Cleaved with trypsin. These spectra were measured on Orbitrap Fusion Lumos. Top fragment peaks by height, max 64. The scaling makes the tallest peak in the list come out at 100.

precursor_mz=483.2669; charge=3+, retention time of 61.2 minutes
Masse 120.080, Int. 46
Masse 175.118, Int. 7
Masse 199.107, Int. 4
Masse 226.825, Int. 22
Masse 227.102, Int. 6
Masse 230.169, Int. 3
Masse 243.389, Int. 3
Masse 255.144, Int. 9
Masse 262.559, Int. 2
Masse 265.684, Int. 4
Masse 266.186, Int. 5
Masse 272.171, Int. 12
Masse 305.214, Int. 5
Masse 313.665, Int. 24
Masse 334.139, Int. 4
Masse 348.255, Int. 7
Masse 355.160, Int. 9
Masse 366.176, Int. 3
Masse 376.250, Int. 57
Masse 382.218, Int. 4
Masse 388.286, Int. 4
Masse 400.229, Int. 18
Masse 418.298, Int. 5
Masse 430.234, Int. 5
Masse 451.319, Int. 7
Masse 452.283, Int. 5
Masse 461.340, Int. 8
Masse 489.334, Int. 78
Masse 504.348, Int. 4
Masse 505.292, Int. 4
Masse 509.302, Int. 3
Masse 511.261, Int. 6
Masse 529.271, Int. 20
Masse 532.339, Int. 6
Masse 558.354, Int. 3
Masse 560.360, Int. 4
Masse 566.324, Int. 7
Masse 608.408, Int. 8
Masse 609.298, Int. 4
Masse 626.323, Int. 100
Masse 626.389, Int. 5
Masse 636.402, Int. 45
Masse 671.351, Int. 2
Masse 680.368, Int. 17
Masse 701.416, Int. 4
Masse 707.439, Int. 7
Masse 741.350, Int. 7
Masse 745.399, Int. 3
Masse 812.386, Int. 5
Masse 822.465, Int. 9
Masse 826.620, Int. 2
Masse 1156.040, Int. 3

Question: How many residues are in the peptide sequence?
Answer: 10 residues in total.

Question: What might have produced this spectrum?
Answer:
1) (tmtpro)-ALFADPEQPR (0.99)

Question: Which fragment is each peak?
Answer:
y1: 175.118
y2: 272.171
y3: 400.229
y4: 529.271
y5: 626.323
y5++: 313.665
y6: 741.350
y7: 812.386
b1: 376.250
b2: 489.334
b3: 636.402
b4: 707.439
b5: 822.465
y2-NH3: 255.144
y3-H2O: 382.218
y4-H2O: 511.261
y5-NH3: 609.298
a1: 348.255
a2: 461.340
a3: 608.408
int(PE-CO): 199.107
int(PE): 227.102
int(FAD): 334.139
int(PEQ): 355.160
immonium F: 120.080
tag ion: 305.214

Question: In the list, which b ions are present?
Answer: b1, b2, b3, b4 and b5.

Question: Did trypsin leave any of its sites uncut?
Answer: No, none.

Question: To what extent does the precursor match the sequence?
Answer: By calculation the m/z is 483.2670, which means an error of -0.2 ppm.